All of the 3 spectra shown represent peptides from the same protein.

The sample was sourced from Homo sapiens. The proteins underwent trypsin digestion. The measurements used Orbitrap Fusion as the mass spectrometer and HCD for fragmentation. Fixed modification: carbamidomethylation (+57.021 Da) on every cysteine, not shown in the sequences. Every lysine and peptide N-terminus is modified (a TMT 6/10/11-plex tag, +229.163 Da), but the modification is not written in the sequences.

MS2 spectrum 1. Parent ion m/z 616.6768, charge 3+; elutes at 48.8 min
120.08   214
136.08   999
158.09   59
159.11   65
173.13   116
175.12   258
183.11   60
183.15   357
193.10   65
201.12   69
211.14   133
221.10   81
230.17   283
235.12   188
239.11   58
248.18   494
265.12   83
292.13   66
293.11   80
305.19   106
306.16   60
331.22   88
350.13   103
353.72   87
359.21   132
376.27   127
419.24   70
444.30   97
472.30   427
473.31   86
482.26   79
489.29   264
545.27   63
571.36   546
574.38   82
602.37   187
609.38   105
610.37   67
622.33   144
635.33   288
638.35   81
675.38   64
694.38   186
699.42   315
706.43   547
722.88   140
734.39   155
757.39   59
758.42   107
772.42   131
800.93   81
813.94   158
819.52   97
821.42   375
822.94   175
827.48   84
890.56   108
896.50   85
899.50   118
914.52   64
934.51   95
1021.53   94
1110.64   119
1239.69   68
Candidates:
  EIVQQSLSVGNFAAR (99%)
What each peak is: 120.08 immonium F | 158.09 y1-NH3 | 175.12 y1 | 230.17 intact tag | 331.22 a1 | 359.21 b1 | 444.30 a2 | 472.30 b2 | 571.36 b3 | 635.33 y6 | 699.42 b4 | 734.39 y7 | 821.42 y8 | 827.48 b5 | 896.50 b6-H2O | 914.52 b6 | 934.51 y9 | 1021.53 y10

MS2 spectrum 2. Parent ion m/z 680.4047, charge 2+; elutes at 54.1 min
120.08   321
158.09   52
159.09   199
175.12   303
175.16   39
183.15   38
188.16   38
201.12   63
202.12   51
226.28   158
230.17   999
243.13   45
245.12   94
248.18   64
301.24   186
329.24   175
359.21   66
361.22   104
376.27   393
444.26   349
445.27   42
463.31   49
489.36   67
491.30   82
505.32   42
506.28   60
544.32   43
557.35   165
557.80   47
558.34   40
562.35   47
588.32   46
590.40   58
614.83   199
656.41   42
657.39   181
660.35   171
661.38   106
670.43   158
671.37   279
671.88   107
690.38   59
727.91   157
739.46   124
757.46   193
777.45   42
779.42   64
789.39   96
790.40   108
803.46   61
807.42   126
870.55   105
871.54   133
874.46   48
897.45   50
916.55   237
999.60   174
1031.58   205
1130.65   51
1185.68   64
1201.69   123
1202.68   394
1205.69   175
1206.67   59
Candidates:
  VDLLSLEVSR (99%)
What each peak is: 158.09 y1-NH3 | 175.12 y1 | 230.17 intact tag | 245.12 y2-NH3 | 301.24 a1 | 329.24 b1 | 361.22 y3 | 444.26 b2 | 557.35 b3 | 670.43 b4 | 671.88 parent-NH3^2 | 690.38 y6 | 739.46 b5-H2O | 757.46 b5 | 803.46 y7 | 870.55 b6 | 916.55 y8 | 999.60 b7 | 1031.58 y9 | 1185.68 b9

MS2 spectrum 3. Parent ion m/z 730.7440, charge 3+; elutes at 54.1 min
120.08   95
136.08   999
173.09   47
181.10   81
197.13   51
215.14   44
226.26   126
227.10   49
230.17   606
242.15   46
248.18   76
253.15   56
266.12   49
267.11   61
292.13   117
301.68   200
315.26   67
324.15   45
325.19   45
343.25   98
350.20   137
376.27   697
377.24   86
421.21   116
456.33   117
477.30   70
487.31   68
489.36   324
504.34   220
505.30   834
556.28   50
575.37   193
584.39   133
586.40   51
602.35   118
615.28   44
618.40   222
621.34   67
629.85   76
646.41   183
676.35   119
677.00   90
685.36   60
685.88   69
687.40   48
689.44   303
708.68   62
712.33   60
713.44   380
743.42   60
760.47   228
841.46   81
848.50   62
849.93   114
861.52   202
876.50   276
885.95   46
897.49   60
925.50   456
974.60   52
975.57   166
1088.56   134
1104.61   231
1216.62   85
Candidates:
  FQPPPEYQLTAAELK (99%)
What each peak is: 120.08 immonium F | 136.08 immonium Y | 173.09 TA internal | 197.13 LT-H2O internal | 215.14 LT internal | 227.10 PE internal | 230.17 intact tag | 242.15 QL internal | 292.13 YQ internal | 324.15 PPE internal | 376.27 y1 | 377.24 b1 | 421.21 PPPE internal | 477.30 a2 | 489.36 y2 | 505.30 b2 | 602.35 b3 | 615.28 PPEYQ internal | 618.40 y3 | 689.44 y4 | 712.33 PPPEYQ internal | 760.47 y5 | 861.52 y6 | 897.49 a6 | 925.50 b6 | 974.60 y7 | 1088.56 b7 | 1216.62 b8

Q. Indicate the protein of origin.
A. BEN domain-containing protein 3 (BEND3, Q5T5X7).

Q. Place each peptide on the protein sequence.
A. VDLLSLEVSR (217-226), FQPPPEYQLTAAELK (240-254), EIVQQSLSVGNFAAR (728-742).

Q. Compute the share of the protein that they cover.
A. 40/828 residues (5%).